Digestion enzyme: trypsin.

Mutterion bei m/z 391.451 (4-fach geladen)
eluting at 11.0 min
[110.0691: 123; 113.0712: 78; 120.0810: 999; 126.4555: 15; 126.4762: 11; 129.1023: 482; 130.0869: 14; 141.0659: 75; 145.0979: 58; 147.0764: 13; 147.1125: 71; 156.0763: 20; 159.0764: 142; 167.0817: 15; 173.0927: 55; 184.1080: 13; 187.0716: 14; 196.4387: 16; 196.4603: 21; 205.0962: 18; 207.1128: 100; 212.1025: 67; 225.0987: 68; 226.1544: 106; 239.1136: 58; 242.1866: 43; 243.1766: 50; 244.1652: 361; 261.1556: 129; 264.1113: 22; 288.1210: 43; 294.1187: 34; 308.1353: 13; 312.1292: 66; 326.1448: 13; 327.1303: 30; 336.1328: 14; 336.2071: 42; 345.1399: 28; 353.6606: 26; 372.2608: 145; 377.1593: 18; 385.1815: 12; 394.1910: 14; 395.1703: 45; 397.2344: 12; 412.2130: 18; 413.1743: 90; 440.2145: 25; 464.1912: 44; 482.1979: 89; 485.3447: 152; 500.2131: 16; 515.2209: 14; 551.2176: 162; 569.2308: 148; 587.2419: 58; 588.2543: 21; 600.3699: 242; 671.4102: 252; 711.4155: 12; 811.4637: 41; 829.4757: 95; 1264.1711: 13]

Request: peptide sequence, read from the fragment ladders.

Precursor (4+) at m/z 391.451: neutral mass 1561.775 Da.

The y ions, taken from the C-terminus, build up from water plus a proton (19.018):
y1 147.1125: +128.0947 = K
y2 244.1652: +97.0527 = P
y3 372.2608: +128.0956 = K
y4 485.3447: +113.0839 = L/I
y5 600.3699: +115.0252 = D
y6 671.4102: +71.0403 = A
y8 829.4757: +158.0655 = a gap that fits A + S, or G + T (order open)
Beyond the last y ion, up to the whole peptide (MH+): 733.31 = a stretch that the mass alone does not identify

Take a proton (1.007) as the start and read the b series from the N-terminus:
b ion 312.1292: +311.1219 = a stretch that the mass alone does not identify
b ion 413.1743: +101.0451 = T
b ion 500.2131: +87.0388 = S
b ion 587.2419: +87.0288 = S

The complement of y 829.4757 lies 147.07 from b 587.2419: F

Partial sequence: [311.1219 Da]TSSF[158.0655 Da]ADLKPK. Leu and Ile weigh the same, so both are written L.

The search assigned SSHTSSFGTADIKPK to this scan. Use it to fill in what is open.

Gap 311.1219 -> SSH (311.123)
Gap 158.0655 -> GT (158.069)
Whole peptide: calculated 1561.774 Da, measured 1561.775.

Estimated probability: 99%
Fragment assignments: 147.1125 y1; 244.1652 y2; 372.2608 y3; 485.3447 y4; 243.1766 y4^2; 600.3699 y5; 671.4102 y6; 336.2071 y6^2; 829.4757 y8; 312.1292 b3; 413.1743 b4; 500.2131 b5; 587.2419 b6; 129.1023 y1-H2O; 130.0869 y1-NH3; 226.1544 y2-H2O; 811.4637 y8-H2O; 294.1187 b3-H2O; 395.1703 b4-H2O; 482.1979 b5-H2O; 569.2308 b6-H2O; 147.0764 a2; 385.1815 a4; 141.0659 int GT-H2O; 145.0979 int TA-CO; 159.0764 int GT; 173.0927 int TA; 187.0716 int AD; 205.0962 int FG; 225.0987 int SH; 239.1136 int HT; 242.1866 int IK; 288.1210 int TAD; 308.1353 int SHT-H2O; 326.1448 int SHT; 345.1399 int GTAD; 110.0691 Imm-H; 120.0810 Imm-F